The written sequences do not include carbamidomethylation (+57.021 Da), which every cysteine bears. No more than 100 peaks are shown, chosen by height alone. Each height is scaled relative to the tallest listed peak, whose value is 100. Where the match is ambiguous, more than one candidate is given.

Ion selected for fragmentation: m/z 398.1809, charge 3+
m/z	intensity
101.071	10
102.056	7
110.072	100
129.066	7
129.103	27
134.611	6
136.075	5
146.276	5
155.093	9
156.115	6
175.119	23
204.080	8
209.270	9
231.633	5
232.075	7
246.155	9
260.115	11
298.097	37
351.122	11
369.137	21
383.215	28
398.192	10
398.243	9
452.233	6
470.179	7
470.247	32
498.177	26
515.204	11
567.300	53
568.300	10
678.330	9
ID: HCAEQPSHAR (0.99)
Error: +0.4 ppm; Explained intensity: 77%; Bond coverage: 8 of 9; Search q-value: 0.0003; Protein: UNC5C-like protein (UNC5CL, Q8IV45); Residues: 183-192; Residues the ladder does not order: H1-C2
Fragment annotation: imm. Q = 101.071; imm. E = 102.056; imm. H = 110.072; y1 = 175.119; int(CA-28) = 204.080; int(CA) = 232.075; y2 = 246.155; b2 = 298.097; b3-18 = 351.122; b3 = 369.137; y3 = 383.215; y4-18 = 452.233; a4 = 470.179; y4 = 470.247; b4 = 498.177; y5 = 567.300; y5+i = 568.300; y6-17 = 678.330

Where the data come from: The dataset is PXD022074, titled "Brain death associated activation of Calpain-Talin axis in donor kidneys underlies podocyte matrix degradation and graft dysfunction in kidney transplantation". Sample organism: Homo sapiens. Recorded for this sample: run type: fraction series; material: kidney cortex biopsy, pooled; fraction: gel slice 20. Proteins were cut into peptides with trypsin. Which instrument? Q Exactive HF.